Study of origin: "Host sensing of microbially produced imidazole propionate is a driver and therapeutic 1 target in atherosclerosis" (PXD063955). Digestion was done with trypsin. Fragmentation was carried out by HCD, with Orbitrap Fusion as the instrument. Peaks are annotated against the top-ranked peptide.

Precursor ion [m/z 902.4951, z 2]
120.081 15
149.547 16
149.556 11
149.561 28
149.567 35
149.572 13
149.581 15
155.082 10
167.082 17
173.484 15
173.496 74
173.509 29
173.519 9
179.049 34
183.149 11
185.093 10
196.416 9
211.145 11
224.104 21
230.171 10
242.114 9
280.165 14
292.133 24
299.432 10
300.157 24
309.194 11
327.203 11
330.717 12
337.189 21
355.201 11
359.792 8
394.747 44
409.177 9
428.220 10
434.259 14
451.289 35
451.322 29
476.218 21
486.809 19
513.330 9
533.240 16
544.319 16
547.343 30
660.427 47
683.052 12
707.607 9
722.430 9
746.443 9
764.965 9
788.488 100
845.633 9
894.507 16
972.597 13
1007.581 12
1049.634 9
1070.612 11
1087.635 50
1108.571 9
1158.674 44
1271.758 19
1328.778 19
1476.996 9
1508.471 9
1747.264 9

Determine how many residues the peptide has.
Number of residues: 14.

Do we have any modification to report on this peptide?
Yes. What should be reported: a TMTpro tag on the N-terminus and carbamidomethylation on C14.

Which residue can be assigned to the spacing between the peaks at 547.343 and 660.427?
The residue mass of leucine or isoleucine (L/I) is 113.084, which matches the gap of 113.084.

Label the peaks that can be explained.
179.049,y1 +C[Carbamidomethyl]
292.133,y2 +I
476.218,y4 +PS
533.240,y5 +G
434.259,b1 +[TMTpro]-E
547.343,b2 +L
660.427,b3 +L
788.488,b4 +Q
1087.635,b7 +LAD
1158.674,b8 +A
1271.758,b9 +L
1328.778,b10 +G
1070.612,b7-NH3
224.104,int(GPS-H2O)
242.114,int(GPS)
300.157,int(LAD)
355.201,int(LGPS)

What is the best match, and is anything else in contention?
[TMTpro]-ELLQLADALGPSIC[Carbamidomethyl]
Posterior probability: 0.99

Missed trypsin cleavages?
Count: 0.